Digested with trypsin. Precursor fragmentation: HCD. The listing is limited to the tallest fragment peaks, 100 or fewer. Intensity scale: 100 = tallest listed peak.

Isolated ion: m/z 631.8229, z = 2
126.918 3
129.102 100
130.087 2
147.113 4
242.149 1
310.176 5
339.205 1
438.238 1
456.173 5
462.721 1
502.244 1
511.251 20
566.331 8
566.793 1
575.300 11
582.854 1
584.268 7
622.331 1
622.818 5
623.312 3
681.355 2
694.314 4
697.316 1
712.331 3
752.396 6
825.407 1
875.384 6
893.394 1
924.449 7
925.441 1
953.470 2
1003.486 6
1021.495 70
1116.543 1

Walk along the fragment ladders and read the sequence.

The precursor at m/z 631.8229 with charge 2+ has a neutral mass of 1261.631 Da.

y ladder (C-terminus first), start = water + proton (19.018):
y1 147.113: +128.095 = K
y2 310.176: +163.063 = Y
y3 438.238: +128.062 = Q
y4 566.331: +128.093 = K
y5 681.355: +115.024 = D
y6 752.396: +71.041 = A
y8 924.449: +172.053 = maybe D + G; order not shown
y9 1021.495: +97.046 = P
What is left from the last y ion to MH+: 241.14 = maybe L/I + Q; order not shown

b series, read from the N-terminus, starting from a proton (1.007):
b2 242.149: +241.142 = maybe L/I + Q; order not shown
b3 339.205: +97.056 = P
b5 511.251: +172.046 = maybe D + G; order not shown
b 697.316: +186.065 = maybe W, or A + D, or E + G; order not shown
b 825.407: +128.091 = K
b 953.470: +128.063 = Q
b 1116.543: +163.073 = Y
(MH+ - H2O) less the final b ion: 128.08 = K

Sequence with mass gaps: [gap 241.142]P[gap 172.046]ADKQYK.

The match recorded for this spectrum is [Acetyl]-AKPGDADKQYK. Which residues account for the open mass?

Gap 241.142 -> [Acetyl]-AK (241.143)
Gap 172.046 -> GD (172.048)
Total: 1261.630 Da calculated, 1261.631 Da from the precursor.

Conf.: almost certain, 99%
Assignments: y1-H2O (129.102) | y9 (1021.495) | b5 (511.251) | y10++ (575.300) | y4 (566.331) | y8 (924.449) | int. PGDADK (584.268) | y6 (752.396) | y9-H2O (1003.486) | y2 (310.176) | int. PGDAD (456.173) | parent-H2O++ (622.818) | y1 (147.113) | parent-NH3++ (623.312) | y1-NH3 (130.087) | b9 (953.470) | y5 (681.355) | y3 (438.238) | b7 (697.316) | b3 (339.205) | b10 (1116.543) | b2 (242.149) | y9-H2O++ (502.244) | y10-NH3++ (566.793) | b8 (825.407) | y8++ (462.721)